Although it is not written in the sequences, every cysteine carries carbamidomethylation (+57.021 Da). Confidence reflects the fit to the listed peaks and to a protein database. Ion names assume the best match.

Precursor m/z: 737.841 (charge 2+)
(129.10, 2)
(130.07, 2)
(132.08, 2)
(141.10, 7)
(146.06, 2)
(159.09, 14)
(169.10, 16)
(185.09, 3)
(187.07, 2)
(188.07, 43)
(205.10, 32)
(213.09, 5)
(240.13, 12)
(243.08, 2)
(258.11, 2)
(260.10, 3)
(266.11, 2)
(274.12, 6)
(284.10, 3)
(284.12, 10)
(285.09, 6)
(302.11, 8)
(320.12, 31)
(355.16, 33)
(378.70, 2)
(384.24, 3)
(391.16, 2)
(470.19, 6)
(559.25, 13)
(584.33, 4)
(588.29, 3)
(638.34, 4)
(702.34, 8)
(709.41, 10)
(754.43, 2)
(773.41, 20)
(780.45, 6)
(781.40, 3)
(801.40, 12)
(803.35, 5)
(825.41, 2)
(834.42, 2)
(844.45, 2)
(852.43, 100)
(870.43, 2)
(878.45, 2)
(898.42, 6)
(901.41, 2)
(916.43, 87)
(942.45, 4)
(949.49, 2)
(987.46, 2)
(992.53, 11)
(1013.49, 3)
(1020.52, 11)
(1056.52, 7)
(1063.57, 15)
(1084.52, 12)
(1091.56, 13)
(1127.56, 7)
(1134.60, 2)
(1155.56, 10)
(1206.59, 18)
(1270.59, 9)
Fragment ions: 205.10: y1 | 320.12: y2 | 391.16: y3 | 559.25: y5 | 384.24: b3 | 588.29: b5 | 702.34: b6 | 801.40: b7 | 916.43: b8 | 1013.49: b9 | 1084.52: b10 | 1155.56: b11 | 1270.59: b12 | 302.11: y2-18 | 638.34: b6-64 | 852.43: b8-64 | 898.42: b8-18 | 949.49: b9-64 | 1020.52: b10-64 | 1091.56: b11-64 | 1206.59: b12-64 | 773.41: a7 | 1056.52: a10 | 1127.56: a11 | 240.13: internal PAA | 258.11: internal AAD | 284.12: internal DPA | 355.16: internal DPAA | 159.09: imm. W
Possible peptides:
1) INRGM[Oxidation]NVDPAADW (very strong)
Modified residues: oxidation on M5; Monoisotopic mass: 1473.6671 Da; Share of listed intensity explained: 72%; Organism: Caenorhabditis elegans; Precursor neutral mass: 1473.667 Da

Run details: The sample analysed here came from Caenorhabditis elegans. Sample conditions: strain: syp-4::ha(ie29); gfp::cosa-1(meIs8); genotype: HA-tagged SYP-4, GFP-tagged COSA-1; material: meiotic nuclei from germline; time: young adult (48 hours after L1); medium: peptone-enriched nematode growth medium with E. coli OP50; treatment: bait: anti-HA antibody (SYP-4::HA); extract: anti-HA immunoprecipitation, in-gel digestion. The proteins were cleaved with chymotrypsin.